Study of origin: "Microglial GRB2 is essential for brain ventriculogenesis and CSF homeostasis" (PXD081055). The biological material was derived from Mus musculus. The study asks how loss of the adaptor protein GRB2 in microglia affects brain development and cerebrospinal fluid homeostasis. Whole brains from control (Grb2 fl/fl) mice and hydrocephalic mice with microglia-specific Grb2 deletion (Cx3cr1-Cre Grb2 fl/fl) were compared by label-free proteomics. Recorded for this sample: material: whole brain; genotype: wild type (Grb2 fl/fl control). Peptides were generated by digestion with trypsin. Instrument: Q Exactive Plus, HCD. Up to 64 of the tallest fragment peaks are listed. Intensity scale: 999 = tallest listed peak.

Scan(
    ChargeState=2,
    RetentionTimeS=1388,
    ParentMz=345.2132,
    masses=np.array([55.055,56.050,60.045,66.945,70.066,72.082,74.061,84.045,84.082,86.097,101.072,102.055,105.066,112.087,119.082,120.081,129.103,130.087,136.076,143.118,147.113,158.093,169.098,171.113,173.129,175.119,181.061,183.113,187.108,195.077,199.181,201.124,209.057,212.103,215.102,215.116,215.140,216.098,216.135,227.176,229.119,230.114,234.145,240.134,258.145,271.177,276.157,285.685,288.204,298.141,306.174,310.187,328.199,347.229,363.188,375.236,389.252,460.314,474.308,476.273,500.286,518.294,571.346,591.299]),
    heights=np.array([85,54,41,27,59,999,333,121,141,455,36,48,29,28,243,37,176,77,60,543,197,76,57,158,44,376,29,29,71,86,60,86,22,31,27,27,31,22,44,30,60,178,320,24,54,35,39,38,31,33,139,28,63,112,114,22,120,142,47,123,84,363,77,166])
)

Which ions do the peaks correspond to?
147.113 (y1) | 234.145 (y2) | 347.229 (y3) | 460.314 (y4) | 230.114 (b3) | 129.103 (y1-H2O) | 130.087 (y1-NH3) | 216.135 (y2-H2O) | 212.103 (b3-H2O) | 101.072 (a2) | 60.045 (S immonium) | 74.061 (T immonium) | 84.082 (K-NH3 immonium) | 86.097 (L/I immonium)

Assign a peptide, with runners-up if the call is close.
* GATLLSK [fairly high]

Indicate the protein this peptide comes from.
Family with sequence similarity 47, member E (Fam47e, D3YWC7), residues 98 to 104.